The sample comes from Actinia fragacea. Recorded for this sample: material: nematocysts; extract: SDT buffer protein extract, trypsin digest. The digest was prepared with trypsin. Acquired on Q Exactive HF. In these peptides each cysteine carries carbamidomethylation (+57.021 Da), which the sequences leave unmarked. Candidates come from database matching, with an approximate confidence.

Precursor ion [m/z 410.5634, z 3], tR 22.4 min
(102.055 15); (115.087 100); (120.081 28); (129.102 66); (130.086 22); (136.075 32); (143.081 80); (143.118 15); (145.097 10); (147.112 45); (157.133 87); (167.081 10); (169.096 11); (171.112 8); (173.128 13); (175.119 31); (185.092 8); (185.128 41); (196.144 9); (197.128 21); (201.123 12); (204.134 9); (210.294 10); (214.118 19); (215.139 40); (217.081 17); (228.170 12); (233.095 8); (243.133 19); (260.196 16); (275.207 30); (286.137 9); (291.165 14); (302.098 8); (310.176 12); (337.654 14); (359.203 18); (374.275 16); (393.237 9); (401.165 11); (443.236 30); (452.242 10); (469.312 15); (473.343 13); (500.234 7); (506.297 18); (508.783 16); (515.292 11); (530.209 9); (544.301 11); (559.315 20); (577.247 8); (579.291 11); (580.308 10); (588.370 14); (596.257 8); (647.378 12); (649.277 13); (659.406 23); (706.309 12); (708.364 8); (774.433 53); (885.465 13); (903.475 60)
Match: AAALEDADVVKK - very high
Elemental formula: C53H92N14O19
Calculated monoisotopic mass: 1228.6663 Da
Precursor error: +1.7 ppm
Share of listed intensity explained: 63%
Cleavages seen: 10 of 11
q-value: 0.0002
What each peak is:
(102.055 15) imm(E); (115.087 100) a2; (120.081 28) n/a; (129.102 66) y1-H2O; (130.086 22) y1-NH3; (136.075 32) n/a; (143.081 80) b2; (143.118 15) n/a; (145.097 10) n/a; (147.112 45) y1; (157.133 87) AL-CO internal; (167.081 10) n/a; (169.096 11) n/a; (171.112 8) n/a; (173.128 13) n/a; (175.119 31) n/a; (185.092 8) n/a; (185.128 41) AL internal; (196.144 9) n/a; (197.128 21) n/a; (201.123 12) n/a; (204.134 9) n/a; (210.294 10) n/a; (214.118 19) b3; (215.139 40) LE-CO internal; (217.081 17) n/a; (228.170 12) VK internal; (233.095 8) n/a; (243.133 19) LE internal; (260.196 16) n/a; (275.207 30) y2; (286.137 9) ADV internal; (291.165 14) n/a; (302.098 8) DAD internal; (310.176 12) n/a; (337.654 14) n/a; (359.203 18) n/a; (374.275 16) y3; (393.237 9) n/a; (401.165 11) DADV internal; (443.236 30) y8-H2O 2+; (452.242 10) y8 2+; (469.312 15) n/a; (473.343 13) y4; (500.234 7) n/a; (506.297 18) n/a; (508.783 16) y9 2+; (515.292 11) n/a; (530.209 9) n/a; (544.301 11) y10 2+; (559.315 20) n/a; (577.247 8) n/a; (579.291 11) n/a; (580.308 10) n/a; (588.370 14) y5; (596.257 8) n/a; (647.378 12) n/a; (649.277 13) n/a; (659.406 23) y6; (706.309 12) n/a; (708.364 8) n/a; (774.433 53) y7; (885.465 13) y8-H2O; (903.475 60) y8